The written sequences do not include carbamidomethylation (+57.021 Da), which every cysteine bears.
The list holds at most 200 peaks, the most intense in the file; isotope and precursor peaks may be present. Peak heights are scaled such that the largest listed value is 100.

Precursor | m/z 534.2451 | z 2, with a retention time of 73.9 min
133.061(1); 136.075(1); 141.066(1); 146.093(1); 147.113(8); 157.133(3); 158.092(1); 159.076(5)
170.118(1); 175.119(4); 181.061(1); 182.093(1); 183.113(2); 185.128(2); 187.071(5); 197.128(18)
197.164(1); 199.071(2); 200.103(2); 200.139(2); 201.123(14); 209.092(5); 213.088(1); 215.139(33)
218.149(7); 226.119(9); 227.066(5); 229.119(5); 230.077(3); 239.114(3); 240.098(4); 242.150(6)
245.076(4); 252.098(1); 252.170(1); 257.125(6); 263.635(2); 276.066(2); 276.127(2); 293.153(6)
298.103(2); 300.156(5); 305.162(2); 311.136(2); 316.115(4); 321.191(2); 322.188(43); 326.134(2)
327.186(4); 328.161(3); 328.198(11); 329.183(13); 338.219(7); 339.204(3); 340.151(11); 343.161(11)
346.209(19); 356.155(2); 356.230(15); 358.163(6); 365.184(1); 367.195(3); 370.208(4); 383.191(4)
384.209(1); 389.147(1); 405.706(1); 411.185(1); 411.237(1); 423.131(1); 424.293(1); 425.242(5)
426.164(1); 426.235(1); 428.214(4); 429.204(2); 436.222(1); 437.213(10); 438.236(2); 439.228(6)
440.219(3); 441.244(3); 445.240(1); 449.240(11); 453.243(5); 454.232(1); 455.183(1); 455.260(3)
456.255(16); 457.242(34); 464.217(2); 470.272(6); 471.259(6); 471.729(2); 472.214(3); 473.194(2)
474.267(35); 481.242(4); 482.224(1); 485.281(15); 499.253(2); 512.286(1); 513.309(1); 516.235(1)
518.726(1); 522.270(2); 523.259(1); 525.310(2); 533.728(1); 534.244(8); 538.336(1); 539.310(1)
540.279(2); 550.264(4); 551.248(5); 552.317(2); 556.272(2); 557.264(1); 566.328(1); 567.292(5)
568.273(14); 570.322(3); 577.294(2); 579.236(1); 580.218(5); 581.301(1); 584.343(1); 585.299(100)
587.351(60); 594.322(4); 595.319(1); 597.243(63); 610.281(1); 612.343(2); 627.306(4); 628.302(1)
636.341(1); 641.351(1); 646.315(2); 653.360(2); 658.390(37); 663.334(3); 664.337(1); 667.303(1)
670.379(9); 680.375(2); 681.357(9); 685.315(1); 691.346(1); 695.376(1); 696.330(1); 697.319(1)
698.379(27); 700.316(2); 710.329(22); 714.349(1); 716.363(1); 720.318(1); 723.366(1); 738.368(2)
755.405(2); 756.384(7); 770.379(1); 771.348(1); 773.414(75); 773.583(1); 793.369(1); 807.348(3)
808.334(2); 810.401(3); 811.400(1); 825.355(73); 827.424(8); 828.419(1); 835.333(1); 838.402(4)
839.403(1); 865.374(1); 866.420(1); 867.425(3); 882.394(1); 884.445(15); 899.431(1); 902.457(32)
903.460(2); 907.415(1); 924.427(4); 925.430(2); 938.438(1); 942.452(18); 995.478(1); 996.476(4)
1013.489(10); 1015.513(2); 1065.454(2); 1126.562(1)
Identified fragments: 175.119 [y1 +R] | 322.188 [y2 +F] | 437.213 [y3 +D] | 597.243 [y4 +C] | 710.329 [y5 +I] | 825.355 [y6 +D] | 938.438 [y7 +I] | 358.163 [b3 +EID] | 158.092 [y1-17] | 305.162 [y2-17] | 579.236 [y4-18] | 580.218 [y4-17] | 807.348 [y6-18] | 808.334 [y6-17] | 340.151 [b3-18] | 215.139 [a2] | 534.244 [parent^2+] | 389.147 [internal DIC] | 423.131 [internal CDF]
Match: EIDICDFR [99%]
Mods: only the fixed ones | Formula: C45H70N12O16S | Theoretical neutral mass: 1066.4753 Da | Explained intensity: 23% | From protein: thioredoxin-dependent peroxiredoxin (g.38126, A0A1B6FW33) | Neutral mass: 1066.476 Da | Order not fixed by the main ion series: none
Likely also present: NKLNDLEDALQQAK, 3+, precursor 533.95. Ions: 147.113 [y1] | 218.149 [y2] | 346.209 [y3] | 356.230 [b3] | 470.272 [b4] | 474.267 [y4] | 585.299 [b5] | 587.351 [y5] | 658.390 [y6] | 698.379 [b6] | 773.414 [y7] | 827.424 [b7] | 902.457 [y8] | 942.452 [b8] | 1013.489 [b9]

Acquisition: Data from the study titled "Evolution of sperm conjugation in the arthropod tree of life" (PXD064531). Sample details: organism: Cuerna striata; material: spermatostyles (pooled from several males); extract: SDS-PAGE gel slice, in-gel tryptic digest; fraction: gel slice 4. Proteins were cut into peptides with trypsin. The instrument used was Orbitrap Fusion Lumos.